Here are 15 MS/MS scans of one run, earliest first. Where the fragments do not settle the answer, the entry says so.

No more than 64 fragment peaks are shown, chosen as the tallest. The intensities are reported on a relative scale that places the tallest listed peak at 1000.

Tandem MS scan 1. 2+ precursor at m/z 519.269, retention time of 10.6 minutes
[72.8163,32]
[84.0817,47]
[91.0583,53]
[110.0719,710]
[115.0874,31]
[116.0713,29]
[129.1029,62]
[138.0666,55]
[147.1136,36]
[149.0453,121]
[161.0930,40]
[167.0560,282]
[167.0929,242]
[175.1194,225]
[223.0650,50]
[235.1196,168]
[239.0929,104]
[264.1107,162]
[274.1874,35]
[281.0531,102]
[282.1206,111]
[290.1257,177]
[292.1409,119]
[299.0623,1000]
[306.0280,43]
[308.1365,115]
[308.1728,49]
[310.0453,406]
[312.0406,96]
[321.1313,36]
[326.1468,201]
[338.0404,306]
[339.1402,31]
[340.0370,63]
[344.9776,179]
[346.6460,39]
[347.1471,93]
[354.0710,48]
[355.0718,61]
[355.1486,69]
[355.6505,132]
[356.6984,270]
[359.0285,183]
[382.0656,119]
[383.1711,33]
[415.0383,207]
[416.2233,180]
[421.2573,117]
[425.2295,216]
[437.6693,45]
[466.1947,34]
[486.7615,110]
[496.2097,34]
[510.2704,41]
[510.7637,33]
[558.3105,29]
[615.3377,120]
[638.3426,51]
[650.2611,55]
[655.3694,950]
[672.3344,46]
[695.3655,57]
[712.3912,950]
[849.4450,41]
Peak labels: y1 +R = 175.12 | y2 +V = 274.19 | y3 +F = 421.26 | y4 +H(+57.02) = 615.34 | y4^2 = 308.17 | y5 +P = 712.39 | y5^2 = 356.70 | y6 +H = 849.45 | y6^2 = 425.23 | b3 +STH = 326.15 | y5-NH3 = 695.37 | b3-H2O = 308.14 | a2 = 161.09 | Imm-H = 110.07
Call: STHPH(+57.02)FVR, probability 75%

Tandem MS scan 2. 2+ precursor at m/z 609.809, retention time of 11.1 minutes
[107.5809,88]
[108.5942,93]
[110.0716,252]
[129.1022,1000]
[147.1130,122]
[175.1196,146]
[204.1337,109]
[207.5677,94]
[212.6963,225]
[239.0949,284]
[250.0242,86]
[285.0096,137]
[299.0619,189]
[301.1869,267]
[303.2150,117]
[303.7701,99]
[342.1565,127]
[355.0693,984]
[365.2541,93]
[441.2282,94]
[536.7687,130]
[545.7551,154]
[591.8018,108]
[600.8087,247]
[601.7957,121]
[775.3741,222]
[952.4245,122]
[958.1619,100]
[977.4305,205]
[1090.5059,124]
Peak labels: y1 +K = 147.11 | y2 +G = 204.13 | y3 +P = 301.19 | y7 = 775.37 | y9 +SD = 977.43 | y10 +L = 1090.51 | y10^2 = 545.76 | y1-H2O = 129.10 | p-H2O^2 = 600.81 | Imm-H = 110.07
Call: KLSDHSVEPGK with a sodium ion in place of a proton (+21.982 Da) (unlocalised), probability 90%

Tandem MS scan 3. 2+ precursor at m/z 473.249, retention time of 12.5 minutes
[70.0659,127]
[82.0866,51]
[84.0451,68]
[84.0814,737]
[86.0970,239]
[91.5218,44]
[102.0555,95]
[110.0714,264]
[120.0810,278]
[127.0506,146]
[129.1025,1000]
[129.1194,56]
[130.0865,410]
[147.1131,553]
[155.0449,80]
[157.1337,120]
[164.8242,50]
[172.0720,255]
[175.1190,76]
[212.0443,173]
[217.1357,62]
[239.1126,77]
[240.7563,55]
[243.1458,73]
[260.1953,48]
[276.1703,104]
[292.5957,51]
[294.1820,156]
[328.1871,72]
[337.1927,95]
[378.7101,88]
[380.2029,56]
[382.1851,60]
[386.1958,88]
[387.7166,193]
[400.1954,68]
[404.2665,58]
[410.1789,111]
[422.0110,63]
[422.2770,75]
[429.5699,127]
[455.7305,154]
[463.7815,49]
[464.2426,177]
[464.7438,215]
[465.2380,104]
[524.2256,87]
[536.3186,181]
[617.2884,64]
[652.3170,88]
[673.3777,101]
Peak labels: y1 +K = 147.11 | y2 +F = 294.18 | y3 +K = 422.28 | y4 +N = 536.32 | y5 +H = 673.38 | y5^2 = 337.19 | y6^2 +T = 387.72 | b2 +GN = 172.07 | b4 +TH = 410.18 | b5 +N = 524.23 | b6 +K = 652.32 | b7^2 +F = 400.20 | y1-H2O = 129.10 | y1-NH3 = 130.09 | y2-H2O = 276.17 | y3-H2O = 404.27 | y6-H2O^2 = 378.71 | b2-NH3 = 155.04 | a4 = 382.19 | p-H2O^2 = 464.24 | int TH = 239.11 | int NK = 243.15 | int HNK = 380.20 | Imm-K-NH3 = 84.08 | Imm-H = 110.07 | Imm-F = 120.08
Call: GNTHNKFK, probability 99%

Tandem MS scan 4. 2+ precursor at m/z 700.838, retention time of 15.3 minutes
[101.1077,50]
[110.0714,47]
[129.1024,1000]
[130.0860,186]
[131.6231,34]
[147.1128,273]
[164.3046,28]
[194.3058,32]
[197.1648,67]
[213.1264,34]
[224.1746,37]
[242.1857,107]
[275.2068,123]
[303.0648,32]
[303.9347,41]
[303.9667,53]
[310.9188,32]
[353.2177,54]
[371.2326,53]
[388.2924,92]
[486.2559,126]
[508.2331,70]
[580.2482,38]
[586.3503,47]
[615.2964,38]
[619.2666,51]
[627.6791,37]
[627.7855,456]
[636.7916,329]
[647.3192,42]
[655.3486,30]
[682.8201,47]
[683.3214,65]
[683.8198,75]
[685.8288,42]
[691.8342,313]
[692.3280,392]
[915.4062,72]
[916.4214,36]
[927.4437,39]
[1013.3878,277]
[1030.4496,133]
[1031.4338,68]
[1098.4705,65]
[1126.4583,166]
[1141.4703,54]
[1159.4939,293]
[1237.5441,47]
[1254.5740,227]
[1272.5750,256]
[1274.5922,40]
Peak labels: y1 +K = 147.11 | y2 +K = 275.21 | y3 +L = 388.29 | y8 = 1030.45 | y9 +E = 1159.49 | y9^2 = 580.25 | y10 +L = 1272.58 | y10^2 = 636.79 | b2 +KL = 242.19 | b3 +E = 371.23 | b4 +D = 486.26 | b5 +E = 615.30 | b8 +C(+57.02)SE(+21.98) = 1013.39 | b9 +L = 1126.46 | b10 +K = 1254.57 | b10^2 = 627.79 | y1-H2O = 129.10 | y1-NH3 = 130.09 | y9-H2O = 1141.47 | b2-H2O = 224.17 | b3-H2O = 353.22 | b10-NH3 = 1237.54 | b10-NH3^2 = 619.27 | a1 = 101.11 | a9 = 1098.47 | p-H2O^2 = 691.83 | p-NH3^2 = 692.33
Call: KLEDEC(+57.02)SELKK with a sodium ion in place of a proton (+21.982 Da); the site is not settled, probability 90%

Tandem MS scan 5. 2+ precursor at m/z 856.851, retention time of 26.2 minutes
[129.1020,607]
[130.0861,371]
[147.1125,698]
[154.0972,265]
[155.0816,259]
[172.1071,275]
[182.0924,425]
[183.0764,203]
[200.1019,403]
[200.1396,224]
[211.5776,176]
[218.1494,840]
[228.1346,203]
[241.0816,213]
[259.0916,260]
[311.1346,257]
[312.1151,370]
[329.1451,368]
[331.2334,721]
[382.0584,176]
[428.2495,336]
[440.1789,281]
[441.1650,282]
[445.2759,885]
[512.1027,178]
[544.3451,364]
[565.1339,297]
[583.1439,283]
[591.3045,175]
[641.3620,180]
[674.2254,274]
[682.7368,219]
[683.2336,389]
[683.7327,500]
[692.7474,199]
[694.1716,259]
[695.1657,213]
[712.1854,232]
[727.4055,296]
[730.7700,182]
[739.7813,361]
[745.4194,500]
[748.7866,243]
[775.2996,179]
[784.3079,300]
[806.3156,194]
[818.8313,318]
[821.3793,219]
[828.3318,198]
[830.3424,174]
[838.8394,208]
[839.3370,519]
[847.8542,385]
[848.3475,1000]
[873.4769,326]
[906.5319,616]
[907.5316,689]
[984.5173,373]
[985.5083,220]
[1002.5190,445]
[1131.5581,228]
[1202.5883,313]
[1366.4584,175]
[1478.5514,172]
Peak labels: y1 +K = 147.11 | y2 +A = 218.15 | y3 +L = 331.23 | y4 +N = 445.28 | y5 +V = 544.35 | y7 +SN = 745.42 | y8 +Q = 873.48 | y9 +E = 1002.52 | y10 +E = 1131.56 | y11 +A = 1202.59 | b2 +QA = 200.10 | b3 +E(+52.91) = 382.06 | y1-H2O = 129.10 | y1-NH3 = 130.09 | y2-H2O = 200.14 | y4-NH3 = 428.25 | y6-NH3 = 641.36 | y7-H2O = 727.41 | y9-H2O = 984.52 | y13-NH3^2 = 748.79 | y14-NH3^2 = 784.31 | b2-H2O = 182.09 | b2-NH3 = 183.08 | a2 = 172.11 | int NL = 228.13 | int EE-H2O = 241.08 | int EE = 259.09
Call: QAEEAEEQSNVNLAK and an iron(III) ion in place of three protons (+52.911 Da), position not fixed by the fragments, probability 90%

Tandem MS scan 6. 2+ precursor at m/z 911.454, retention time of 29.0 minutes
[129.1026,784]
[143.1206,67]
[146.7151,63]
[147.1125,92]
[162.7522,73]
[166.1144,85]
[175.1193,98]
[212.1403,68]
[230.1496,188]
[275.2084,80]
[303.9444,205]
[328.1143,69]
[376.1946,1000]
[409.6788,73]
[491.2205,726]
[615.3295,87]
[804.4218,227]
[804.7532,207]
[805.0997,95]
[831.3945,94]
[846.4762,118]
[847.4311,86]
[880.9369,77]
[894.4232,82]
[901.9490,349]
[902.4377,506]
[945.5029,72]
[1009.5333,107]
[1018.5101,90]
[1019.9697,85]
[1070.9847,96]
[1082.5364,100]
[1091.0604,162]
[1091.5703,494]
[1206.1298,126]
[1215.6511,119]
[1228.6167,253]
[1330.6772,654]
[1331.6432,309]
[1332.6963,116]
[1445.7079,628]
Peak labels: y1 +R = 175.12 | y4 +GGS = 376.19 | y5 +D = 491.22 | y8 +PKD = 831.39 | b11 = 1215.65 | b12 +D = 1330.68 | b13 +D = 1445.71 | p-H2O^2 = 901.95 | p-NH3^2 = 902.44
Call: SSVSLSWSRPKDDGGSR picked at isotope +1, probability 70%

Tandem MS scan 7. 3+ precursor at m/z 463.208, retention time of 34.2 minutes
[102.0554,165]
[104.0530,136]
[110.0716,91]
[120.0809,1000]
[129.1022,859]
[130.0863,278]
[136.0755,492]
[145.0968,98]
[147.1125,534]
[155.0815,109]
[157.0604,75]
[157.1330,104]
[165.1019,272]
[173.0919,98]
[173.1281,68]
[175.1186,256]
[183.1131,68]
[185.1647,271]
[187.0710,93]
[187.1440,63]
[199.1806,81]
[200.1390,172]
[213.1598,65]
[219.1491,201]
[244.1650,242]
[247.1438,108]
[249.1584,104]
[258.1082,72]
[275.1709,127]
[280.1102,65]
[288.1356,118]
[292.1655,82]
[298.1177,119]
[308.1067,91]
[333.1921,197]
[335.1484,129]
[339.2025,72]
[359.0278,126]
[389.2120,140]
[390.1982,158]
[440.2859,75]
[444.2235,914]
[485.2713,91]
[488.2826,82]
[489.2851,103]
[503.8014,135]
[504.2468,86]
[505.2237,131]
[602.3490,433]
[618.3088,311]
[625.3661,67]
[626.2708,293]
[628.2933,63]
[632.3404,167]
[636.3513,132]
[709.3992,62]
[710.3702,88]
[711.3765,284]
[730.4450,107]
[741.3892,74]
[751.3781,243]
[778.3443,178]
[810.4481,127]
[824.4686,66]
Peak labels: y1 +R = 175.12 | y2 +C(+57.02) = 335.15 | y4 +YQ = 626.27 | b2 +FV = 247.14 | b5 +AAD = 504.25 | a2 = 219.15 | int AAD = 258.11 | Imm-E = 102.06 | Imm-F = 120.08 | Imm-Y = 136.08
Call: FVAADAGEYQC(+57.02)R picked at isotope +1, probability 80%

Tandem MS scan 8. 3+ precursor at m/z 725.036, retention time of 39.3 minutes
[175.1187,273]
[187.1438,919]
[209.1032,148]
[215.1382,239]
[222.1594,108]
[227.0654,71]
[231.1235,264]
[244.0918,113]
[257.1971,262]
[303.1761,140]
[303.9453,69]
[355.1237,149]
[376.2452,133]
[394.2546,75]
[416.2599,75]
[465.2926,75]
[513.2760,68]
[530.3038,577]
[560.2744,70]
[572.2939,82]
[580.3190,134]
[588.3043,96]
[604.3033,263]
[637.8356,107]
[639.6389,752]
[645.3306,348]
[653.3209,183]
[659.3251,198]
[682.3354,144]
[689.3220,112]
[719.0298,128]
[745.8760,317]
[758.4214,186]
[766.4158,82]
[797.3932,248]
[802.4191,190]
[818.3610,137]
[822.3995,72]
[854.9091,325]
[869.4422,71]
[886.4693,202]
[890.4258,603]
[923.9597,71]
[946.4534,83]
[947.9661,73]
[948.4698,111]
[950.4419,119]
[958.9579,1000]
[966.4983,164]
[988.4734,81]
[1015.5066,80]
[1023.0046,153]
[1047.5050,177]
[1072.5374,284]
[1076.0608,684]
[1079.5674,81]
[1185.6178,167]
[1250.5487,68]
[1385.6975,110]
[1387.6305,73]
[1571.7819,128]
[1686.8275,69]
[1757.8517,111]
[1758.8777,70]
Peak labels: y1 +R = 175.12 | y2 +Q = 303.18 | y3 +L = 416.26 | y4 +N = 530.30 | y5 +D = 645.33 | y6 +I = 758.42 | y7 +Q = 886.47 | y8 +E = 1015.51 | y9 +G = 1072.54 | y10 +L = 1185.62 | y14^2 = 797.39 | y15^2 +D = 854.91 | y16^2 +A = 890.43 | y17^2 +H = 958.96 | y17^3 = 639.64 | y18^2 +K = 1023.00 | y18^3 = 682.34 | b2 +KK = 257.20 | b3 +H = 394.25 | b4 +A = 465.29 | b5 +D = 580.32 | b7 +SV = 766.42 | b9 +AE(+21.98) = 988.47 | b15^2 = 822.40 | b16 +N = 1757.85 | y4-NH3 = 513.28 | y7-NH3 = 869.44 | y17-NH3^2 = 950.44 | b3-H2O = 376.25 | p-H2O^3 = 719.03 | int HA = 209.10
Call: KKHADSVAELGEQIDNLQR with a sodium ion in place of a proton (+21.982 Da); the site is not settled, probability 90%

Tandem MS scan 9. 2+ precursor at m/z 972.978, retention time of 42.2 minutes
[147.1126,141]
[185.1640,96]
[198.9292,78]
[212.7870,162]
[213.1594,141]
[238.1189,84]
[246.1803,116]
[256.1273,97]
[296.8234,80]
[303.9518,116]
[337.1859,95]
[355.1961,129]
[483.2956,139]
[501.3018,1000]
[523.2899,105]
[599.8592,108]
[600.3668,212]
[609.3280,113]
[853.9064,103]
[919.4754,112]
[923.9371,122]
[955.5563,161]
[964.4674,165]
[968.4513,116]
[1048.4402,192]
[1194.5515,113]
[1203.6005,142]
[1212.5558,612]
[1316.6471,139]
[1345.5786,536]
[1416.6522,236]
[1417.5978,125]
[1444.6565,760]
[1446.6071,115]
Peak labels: y1 +K = 147.11 | y2 +V = 246.18 | y5 +PGT = 501.30 | y6 +V = 600.37 | y9 +PAE(+21.98) = 919.48 | y14 = 1316.65 | b2 +VL = 213.16 | b13 = 1194.55 | b14 +E(+21.98) = 1345.58 | b15 +V = 1444.66 | y5-H2O = 483.30 | a2 = 185.16 | a15 = 1416.65 | p-NH3^2 = 964.47 | int PGT-H2O = 238.12 | int PGT = 256.13 | int VPGT = 355.20
Call: VLAC(+57.02)NAGGPGEPAEVPGTVK and a sodium ion in place of a proton (+21.982 Da), position not fixed by the fragments, probability 40%

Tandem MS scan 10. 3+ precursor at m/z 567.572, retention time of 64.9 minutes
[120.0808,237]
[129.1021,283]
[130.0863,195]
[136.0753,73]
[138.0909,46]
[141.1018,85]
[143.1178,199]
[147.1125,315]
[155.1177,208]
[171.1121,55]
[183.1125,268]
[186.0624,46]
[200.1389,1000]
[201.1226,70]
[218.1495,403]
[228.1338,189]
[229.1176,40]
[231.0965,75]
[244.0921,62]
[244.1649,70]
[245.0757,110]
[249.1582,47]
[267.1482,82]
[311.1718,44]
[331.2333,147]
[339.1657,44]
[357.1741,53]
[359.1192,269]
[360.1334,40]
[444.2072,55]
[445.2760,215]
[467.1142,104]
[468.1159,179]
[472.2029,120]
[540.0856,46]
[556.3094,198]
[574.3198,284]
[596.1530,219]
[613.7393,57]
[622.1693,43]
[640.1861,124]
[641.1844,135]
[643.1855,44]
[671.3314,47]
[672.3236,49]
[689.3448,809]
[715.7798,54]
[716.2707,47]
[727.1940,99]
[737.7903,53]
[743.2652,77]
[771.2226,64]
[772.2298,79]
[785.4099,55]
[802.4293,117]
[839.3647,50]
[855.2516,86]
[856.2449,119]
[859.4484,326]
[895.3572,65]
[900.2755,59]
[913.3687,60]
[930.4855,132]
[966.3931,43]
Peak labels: y1 +K = 147.11 | y2 +A = 218.15 | y3 +I = 331.23 | y4 +N = 445.28 | y5 +E = 574.32 | y6 +D = 689.34 | y7 +L = 802.43 | y8 +G = 859.45 | y9 +A = 930.49 | b2 +NL = 228.13 | b6 = 771.22 | y1-H2O = 129.10 | y1-NH3 = 130.09 | y2-NH3 = 201.12 | y5-H2O = 556.31 | y6-H2O = 671.33 | y6-NH3 = 672.32 | y7-NH3 = 785.41 | b3-H2O = 311.17 | b5-H2O = 622.17 | a2 = 200.14 | int GL-CO = 143.12 | int GL = 171.11 | int LD = 229.12 | int EN = 244.09 | int DE = 245.08 | int ENI-H2O = 339.17 | int ENI = 357.17 | int DEN = 359.12 | int LDEN = 472.20
Call: NLTEEMAGLDENIAK plus an iron(III) ion in place of three protons (+52.911 Da), site not determined, probability 90%

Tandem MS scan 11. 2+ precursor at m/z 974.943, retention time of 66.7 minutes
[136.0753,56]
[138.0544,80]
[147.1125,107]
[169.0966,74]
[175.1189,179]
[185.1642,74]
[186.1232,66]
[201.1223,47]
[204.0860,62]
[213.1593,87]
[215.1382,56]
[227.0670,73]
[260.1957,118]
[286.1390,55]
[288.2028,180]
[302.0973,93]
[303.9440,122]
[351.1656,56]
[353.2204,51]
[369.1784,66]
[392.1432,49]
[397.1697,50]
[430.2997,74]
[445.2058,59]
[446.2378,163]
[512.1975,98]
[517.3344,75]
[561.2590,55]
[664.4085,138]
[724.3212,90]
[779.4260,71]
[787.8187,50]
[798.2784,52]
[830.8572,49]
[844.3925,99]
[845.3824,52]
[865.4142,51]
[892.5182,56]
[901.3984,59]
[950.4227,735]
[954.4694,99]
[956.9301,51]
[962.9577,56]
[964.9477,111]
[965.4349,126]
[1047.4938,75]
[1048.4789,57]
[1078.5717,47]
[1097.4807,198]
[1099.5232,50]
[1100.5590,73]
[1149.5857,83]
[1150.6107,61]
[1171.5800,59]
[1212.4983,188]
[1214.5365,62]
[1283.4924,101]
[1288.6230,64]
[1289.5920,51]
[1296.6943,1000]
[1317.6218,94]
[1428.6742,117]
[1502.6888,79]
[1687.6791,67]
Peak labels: y1 +K = 147.11 | y2 +L = 260.20 | y4 +GL = 430.30 | y5 +S = 517.33 | y6 +F = 664.41 | y7 +D = 779.43 | y8 +L = 892.52 | y12 = 1288.62 | y16^2 = 845.38 | b5 = 445.21
Call: SGDGKSEDAGELDFSGLLK + an aluminium ion in place of three protons (+23.958 Da) (site open), probability 40%

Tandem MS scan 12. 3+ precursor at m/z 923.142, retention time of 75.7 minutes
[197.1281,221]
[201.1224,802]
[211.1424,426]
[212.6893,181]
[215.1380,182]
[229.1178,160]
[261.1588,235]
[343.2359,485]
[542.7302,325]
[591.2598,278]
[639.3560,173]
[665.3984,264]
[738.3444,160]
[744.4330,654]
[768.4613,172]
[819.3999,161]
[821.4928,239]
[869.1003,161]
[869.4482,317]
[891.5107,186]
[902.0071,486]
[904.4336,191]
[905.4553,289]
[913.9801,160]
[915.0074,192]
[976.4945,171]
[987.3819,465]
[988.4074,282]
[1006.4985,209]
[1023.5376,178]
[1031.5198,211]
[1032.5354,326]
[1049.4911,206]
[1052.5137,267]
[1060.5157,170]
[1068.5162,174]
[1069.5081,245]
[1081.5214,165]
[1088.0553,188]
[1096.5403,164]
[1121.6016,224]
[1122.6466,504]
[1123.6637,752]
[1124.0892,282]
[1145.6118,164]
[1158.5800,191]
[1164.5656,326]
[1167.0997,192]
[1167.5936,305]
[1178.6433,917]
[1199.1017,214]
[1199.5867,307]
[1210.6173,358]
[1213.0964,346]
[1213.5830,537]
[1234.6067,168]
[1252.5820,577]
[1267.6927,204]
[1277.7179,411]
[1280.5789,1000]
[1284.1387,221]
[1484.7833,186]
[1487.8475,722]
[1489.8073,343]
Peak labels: y3 +PVK = 343.24 | y6 +PPQ = 665.40 | y7 +R = 821.49 | y9 +NW = 1121.60 | y10 +G = 1178.64 | y11 +V = 1277.72 | y11^2 = 639.36 | y13 +PL = 1487.85 | y13^2 = 744.43 | y18^2 = 1023.54 | y19^2 +E = 1088.06 | y21^2 +SA = 1167.10 | y22^2 +S = 1210.62 | y23^2 +F = 1284.14 | b2 +SL = 201.12 | b12 = 1280.58 | b22^2 = 1213.10 | y21-NH3^2 = 1158.58 | a12 = 1252.58 | y21^2 isotope = 1167.59
Call: SLFSSAENEPPVPLVGNWRPPQPVK + a sodium ion in place of a proton (+21.982 Da) (site open), probability 90%

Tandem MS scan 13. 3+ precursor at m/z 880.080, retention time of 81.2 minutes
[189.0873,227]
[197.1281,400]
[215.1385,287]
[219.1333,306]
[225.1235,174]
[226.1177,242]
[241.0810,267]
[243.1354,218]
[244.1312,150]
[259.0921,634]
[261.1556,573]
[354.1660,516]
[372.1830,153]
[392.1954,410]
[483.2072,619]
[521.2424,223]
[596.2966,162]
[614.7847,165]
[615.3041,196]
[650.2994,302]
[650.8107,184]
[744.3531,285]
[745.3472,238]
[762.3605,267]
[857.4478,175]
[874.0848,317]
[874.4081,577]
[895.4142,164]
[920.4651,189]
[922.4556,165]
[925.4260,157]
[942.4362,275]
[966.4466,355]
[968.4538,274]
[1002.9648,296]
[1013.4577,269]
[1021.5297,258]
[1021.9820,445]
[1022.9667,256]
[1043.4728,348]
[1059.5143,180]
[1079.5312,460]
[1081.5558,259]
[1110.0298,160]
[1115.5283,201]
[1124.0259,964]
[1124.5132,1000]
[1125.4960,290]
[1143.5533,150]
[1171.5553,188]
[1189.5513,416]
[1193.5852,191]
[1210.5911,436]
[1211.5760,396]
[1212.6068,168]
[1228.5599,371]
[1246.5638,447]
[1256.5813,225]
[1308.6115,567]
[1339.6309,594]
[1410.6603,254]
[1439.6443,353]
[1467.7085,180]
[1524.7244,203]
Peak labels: no ion series assigned
Call: unknown

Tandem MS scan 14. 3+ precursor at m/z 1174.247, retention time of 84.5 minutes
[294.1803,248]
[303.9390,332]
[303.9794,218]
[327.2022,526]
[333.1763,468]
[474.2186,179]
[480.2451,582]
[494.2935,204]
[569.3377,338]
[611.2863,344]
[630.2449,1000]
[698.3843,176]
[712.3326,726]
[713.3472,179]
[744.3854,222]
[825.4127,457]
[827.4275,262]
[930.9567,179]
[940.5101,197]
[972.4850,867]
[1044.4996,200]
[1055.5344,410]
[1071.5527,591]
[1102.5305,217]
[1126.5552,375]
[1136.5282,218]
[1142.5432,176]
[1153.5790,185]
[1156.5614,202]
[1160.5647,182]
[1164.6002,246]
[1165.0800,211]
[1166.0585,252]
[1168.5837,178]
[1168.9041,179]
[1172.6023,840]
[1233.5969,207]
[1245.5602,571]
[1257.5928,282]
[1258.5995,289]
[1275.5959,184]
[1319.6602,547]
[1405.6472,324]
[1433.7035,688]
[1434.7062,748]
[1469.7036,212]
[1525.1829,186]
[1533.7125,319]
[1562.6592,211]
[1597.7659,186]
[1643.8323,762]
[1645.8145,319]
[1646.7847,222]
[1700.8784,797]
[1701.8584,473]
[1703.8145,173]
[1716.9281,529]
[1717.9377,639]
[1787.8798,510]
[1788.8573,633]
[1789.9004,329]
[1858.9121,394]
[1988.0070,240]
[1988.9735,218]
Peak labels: y3 +GEK = 333.18 | y4 +F = 480.25 | y5 +M = 611.29 | y6 +T = 712.33 | y7 +L = 825.41 | y8 +F = 972.49 | y9 +V = 1071.55 | y10 +T = 1172.60 | y11 +F = 1319.66 | y12 +N = 1433.70 | y14 +PI = 1643.83 | y15 +G = 1700.88 | y16 +S = 1787.88 | y17 +A = 1858.91 | y18 +E = 1988.01 | y29^2 = 1646.78 | y30^2 +N = 1703.81 | b3 +LNV = 327.20 | b5 +KN = 569.34 | b6 +E = 698.38 | b7 +E = 827.43 | b8 +L = 940.51 | b9 +D = 1055.53 | b10 +A = 1126.56 | b11 +M = 1257.59 | b21-NH3^2 = 1166.06 | b11 isotope = 1258.60 | y12 isotope = 1434.71
Call: LNVKNEELDAMM(+15.99)KEASGPINFTVFLTMFGEK picked at isotope +1, probability 65%; LNVKNEELDAM(+15.99)MKEASGPINFTVFLTMFGEK picked at isotope +1, probability 15%; LNVKNEELDAMM(+15.99)KEASGPIN(+0.98)FTVFLTMFGEK, probability 15%

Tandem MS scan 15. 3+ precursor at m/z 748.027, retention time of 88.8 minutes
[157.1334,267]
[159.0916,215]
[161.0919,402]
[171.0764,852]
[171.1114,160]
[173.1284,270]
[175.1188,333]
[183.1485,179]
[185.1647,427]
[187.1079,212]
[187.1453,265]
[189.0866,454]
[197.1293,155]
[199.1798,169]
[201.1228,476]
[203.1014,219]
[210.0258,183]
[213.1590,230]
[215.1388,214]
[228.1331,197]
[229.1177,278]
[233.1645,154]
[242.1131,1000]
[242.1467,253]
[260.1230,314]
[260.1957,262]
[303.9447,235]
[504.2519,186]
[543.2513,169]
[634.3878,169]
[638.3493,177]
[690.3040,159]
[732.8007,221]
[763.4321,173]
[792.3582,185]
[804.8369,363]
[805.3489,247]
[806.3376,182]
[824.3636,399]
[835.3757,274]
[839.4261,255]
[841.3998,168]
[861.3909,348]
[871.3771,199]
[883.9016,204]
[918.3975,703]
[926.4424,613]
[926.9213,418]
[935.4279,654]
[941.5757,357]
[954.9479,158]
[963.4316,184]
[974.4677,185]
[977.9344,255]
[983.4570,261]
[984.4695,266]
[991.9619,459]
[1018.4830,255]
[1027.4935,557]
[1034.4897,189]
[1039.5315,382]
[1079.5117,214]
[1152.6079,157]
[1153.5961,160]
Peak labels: y2 +IK = 260.20 | y5 +LNF = 634.39 | y13^2 = 835.38 | y15^2 +SL = 935.43 | y17^2 +AI = 1027.49 | b2 +ST = 189.09 | b3 +A = 260.12 | y15-NH3^2 = 926.92 | y16-NH3^2 = 983.46 | y17-H2O^2 = 1018.48 | b2-H2O = 171.08 | b3-H2O = 242.11 | a2 = 161.09
Call: STAISLFYELSENDLNFIK and a potassium ion in place of a proton (+37.956 Da), position not fixed by the fragments, probability 40%

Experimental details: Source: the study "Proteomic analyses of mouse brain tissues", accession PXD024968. The biological material was derived from Mus musculus. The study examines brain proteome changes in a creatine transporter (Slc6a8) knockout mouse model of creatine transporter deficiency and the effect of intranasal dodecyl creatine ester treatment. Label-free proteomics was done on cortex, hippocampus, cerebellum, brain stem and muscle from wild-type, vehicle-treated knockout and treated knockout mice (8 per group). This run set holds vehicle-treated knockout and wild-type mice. enzyme=trypsin. MS instrument: Q Exactive HF | fragmentation: HCD.